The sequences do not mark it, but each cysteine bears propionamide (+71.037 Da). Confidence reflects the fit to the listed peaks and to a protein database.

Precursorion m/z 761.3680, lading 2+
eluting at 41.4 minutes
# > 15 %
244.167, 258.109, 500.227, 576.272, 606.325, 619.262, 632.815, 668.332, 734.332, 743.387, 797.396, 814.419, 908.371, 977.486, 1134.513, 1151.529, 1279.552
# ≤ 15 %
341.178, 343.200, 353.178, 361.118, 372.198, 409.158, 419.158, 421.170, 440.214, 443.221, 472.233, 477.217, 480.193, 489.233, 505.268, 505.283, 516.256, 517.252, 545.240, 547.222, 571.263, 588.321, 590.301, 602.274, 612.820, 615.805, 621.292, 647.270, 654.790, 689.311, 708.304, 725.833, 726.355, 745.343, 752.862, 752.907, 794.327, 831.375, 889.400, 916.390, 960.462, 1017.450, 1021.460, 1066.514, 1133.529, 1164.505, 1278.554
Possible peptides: {"ADALCYAHTFNPK": 0.99}
Molecular formula: C68H100N18O20S; Calculated mass: 1520.7082 Da; Precursor mass error: +8.7 ppm; Explained intensity: 70%; Backbone bonds with an ion: 11 of 12; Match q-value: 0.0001; Measured neutral mass: 1520.721 Da; Specificity: one end was not made by the enzyme; Residues whose order the peaks leave open: P12-K13
Labelled peaks: y2 (244.167); b3 (258.109); y3-NH3 (341.178); b4-H2O (353.178); y6²⁺ (372.198); internal CYA (409.158); b9-H2O²⁺ (500.227); y4 (505.283); b5 (545.240); y9²⁺ (576.272); y5-H2O (588.321); y5 (606.325); y10²⁺ (632.815); y11²⁺ (668.332); b6 (708.304); y12²⁺ (725.833); y6-NH3 (726.355); y6 (743.387); precursor-NH3²⁺ (752.862); y7-NH3 (797.396); y7 (814.419); b8 (916.390); y8-NH3 (960.462); y8 (977.486); b9 (1017.450); y9-H2O (1133.529); y9-NH3 (1134.513); y9 (1151.529); b10 (1164.505); b11 (1278.554)

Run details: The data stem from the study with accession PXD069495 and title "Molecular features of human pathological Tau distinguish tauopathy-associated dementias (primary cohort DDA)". The origin of the sample is Homo sapiens. The sample: material: cerebral cortex; clinical group: Alzheimer disease; extract: sarkosyl-insoluble fraction. The proteins underwent trypsin digestion. The experiment used timsTOF Pro as its mass spectrometer.